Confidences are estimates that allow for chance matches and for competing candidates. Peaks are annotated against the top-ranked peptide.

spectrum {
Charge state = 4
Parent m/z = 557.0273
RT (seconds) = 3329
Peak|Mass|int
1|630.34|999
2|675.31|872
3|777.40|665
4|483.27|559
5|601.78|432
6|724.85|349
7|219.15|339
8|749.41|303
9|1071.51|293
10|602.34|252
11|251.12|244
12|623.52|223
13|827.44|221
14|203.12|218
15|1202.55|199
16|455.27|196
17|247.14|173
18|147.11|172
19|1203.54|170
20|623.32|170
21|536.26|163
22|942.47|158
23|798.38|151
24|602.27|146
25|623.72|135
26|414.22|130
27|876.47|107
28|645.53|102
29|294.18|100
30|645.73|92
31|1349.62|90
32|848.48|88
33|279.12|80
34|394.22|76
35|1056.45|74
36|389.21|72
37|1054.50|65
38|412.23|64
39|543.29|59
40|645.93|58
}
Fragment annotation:
147.11: y1 +K
294.18: y2 +F
827.44: y6
414.22: y6^2
942.47: y7 +D
1071.51: y8 +E
536.26: y8^2
1202.55: y9 +M
601.78: y9^2
1349.62: y10 +F
675.31: y10^2
724.85: y11^2 +V
798.38: y12^2 +F
412.23: b4
483.27: b5 +A
630.34: b6 +F
777.40: b7 +F
389.21: b7^2
876.47: b8 +V
394.22: b4-18
455.27: a5
602.34: a6
749.41: a7
848.48: a8
219.15: internal-FV-28
247.14: internal-FV
251.12: internal-FM-28
279.12: internal-FM
Best match: RPASAFFVFMEDFRETFK
Certainty: 99%
Close rivals: none close
Modifications: none; Elemental formula: C105H149N25O27S; Backbone bonds with an ion: 11 of 17; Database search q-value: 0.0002; Precursor neutral mass: 2224.080 Da

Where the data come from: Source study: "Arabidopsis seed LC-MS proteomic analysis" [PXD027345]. The sample was prepared from Arabidopsis thaliana. Conditions of this sample: strain: Columbia-0; material: germinating seeds; genotype: wild type; extract: total protein, chloroform/methanol precipitation, tryptic digest. The proteins were cleaved with trypsin. Peptides were fragmented with HCD and the spectra were recorded on Q Exactive HF.